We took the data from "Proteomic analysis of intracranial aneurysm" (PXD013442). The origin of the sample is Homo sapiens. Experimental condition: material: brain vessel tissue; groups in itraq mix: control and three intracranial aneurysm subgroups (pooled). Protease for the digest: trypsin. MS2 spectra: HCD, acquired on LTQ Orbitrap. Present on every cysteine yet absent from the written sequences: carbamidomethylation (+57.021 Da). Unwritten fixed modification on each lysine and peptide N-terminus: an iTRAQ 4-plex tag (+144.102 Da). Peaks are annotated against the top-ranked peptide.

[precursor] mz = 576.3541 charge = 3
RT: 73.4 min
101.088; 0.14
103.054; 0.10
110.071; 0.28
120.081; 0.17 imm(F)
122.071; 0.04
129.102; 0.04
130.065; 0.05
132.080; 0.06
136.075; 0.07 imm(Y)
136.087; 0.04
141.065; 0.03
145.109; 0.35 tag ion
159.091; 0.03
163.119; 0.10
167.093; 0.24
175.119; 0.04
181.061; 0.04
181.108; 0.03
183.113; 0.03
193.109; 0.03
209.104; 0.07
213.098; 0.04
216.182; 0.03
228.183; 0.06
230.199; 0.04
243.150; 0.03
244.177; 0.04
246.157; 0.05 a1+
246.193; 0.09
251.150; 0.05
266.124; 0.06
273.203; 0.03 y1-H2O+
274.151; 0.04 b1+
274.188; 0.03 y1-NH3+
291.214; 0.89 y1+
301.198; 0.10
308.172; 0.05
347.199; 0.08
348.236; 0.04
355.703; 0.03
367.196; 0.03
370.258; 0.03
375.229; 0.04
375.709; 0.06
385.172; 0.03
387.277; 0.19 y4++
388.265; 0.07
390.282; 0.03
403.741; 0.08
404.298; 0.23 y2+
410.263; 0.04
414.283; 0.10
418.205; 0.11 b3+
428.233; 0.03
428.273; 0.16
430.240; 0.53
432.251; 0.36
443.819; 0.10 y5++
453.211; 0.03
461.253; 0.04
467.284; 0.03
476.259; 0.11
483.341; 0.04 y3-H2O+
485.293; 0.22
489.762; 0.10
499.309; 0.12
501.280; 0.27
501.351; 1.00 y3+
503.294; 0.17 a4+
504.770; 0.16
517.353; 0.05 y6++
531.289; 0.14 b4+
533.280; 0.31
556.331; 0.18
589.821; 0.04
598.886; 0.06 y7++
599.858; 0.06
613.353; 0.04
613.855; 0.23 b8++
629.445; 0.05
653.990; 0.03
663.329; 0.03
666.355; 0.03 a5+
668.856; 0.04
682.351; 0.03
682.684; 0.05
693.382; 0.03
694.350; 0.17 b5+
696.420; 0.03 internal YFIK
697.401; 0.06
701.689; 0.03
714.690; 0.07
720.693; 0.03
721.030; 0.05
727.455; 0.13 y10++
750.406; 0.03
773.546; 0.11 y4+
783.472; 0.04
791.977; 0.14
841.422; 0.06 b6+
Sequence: Q(+0.98)SGLYFIKPLK, 99%
Modifications: deamidation on Q1; Formula: C75[13C]9H135N16[15N]3O19; Calculated monoisotopic mass: 1726.0395 Da; Matched intensity: 42%; Bonds covered: 9 of 10; From protein: Fibrinogen gamma chain (FGG, P02679); Protein's organism: Homo sapiens; Observed mass: 1726.040 Da